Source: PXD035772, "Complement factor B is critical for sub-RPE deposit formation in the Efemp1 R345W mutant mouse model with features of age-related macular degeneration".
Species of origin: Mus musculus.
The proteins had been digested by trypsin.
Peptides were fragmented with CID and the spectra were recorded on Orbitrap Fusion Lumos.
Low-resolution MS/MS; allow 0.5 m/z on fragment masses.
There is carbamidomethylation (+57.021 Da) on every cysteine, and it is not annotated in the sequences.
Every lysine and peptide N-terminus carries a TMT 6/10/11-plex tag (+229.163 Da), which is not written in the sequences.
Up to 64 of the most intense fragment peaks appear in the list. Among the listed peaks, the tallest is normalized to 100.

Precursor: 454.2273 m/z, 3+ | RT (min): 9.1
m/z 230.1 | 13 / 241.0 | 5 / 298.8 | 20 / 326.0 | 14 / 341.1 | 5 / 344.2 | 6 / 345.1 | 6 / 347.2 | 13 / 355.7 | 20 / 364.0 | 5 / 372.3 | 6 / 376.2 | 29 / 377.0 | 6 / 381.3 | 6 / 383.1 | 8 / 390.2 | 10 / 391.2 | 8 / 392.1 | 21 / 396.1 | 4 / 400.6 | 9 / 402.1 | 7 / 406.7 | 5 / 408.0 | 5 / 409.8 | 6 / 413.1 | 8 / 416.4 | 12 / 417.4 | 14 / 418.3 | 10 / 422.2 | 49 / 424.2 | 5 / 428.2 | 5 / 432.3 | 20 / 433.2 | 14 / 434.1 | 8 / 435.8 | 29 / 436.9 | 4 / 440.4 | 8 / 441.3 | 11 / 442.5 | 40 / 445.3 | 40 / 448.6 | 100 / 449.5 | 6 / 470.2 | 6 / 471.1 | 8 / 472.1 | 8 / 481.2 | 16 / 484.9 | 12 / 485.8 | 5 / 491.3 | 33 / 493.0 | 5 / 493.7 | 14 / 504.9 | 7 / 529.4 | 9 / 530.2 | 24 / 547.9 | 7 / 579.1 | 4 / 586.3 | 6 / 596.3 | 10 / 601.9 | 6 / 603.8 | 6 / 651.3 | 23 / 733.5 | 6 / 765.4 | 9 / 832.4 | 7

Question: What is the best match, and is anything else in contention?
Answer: NHDNCDK
Estimated confidence: confident
Alternative assignments: none close

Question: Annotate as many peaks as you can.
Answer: 298.8 = b3++; 344.2 = b1; 355.7 = b4++; 376.2 = y1; 383.1 = y4++; 435.8 = b5++; 448.6 = parent-H2O+++; 481.2 = b2; 491.3 = y2; 596.3 = b3; 651.3 = y3; 765.4 = y4